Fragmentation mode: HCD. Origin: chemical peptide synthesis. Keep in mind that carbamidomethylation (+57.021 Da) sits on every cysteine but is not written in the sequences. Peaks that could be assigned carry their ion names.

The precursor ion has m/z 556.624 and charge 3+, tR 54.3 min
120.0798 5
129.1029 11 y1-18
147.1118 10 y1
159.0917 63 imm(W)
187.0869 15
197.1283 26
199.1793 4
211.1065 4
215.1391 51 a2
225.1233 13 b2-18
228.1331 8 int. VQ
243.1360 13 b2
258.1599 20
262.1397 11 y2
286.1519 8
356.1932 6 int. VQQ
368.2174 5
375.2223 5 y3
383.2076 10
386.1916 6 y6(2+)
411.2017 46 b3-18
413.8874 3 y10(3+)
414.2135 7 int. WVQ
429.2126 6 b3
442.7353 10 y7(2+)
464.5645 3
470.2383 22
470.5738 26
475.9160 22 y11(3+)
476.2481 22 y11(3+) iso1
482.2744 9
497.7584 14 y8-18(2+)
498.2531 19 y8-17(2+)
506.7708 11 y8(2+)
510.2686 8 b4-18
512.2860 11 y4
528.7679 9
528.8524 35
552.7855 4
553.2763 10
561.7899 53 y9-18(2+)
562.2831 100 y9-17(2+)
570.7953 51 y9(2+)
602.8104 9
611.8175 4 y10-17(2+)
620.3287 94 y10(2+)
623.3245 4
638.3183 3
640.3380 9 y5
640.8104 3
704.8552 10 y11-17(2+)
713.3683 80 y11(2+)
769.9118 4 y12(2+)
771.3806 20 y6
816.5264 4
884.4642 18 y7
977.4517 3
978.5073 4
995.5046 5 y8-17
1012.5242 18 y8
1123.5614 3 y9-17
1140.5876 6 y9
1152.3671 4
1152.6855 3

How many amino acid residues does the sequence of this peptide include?
It contains 13 residues.

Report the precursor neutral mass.
Subtract 1.00728 from the m/z and multiply the result by 3: 1666.850 Da.

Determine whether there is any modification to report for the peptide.
No modification to report.

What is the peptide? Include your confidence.
ELWVQQLMQHLDK
Confidence in the match: near certain, 99%
Alternative assignments: none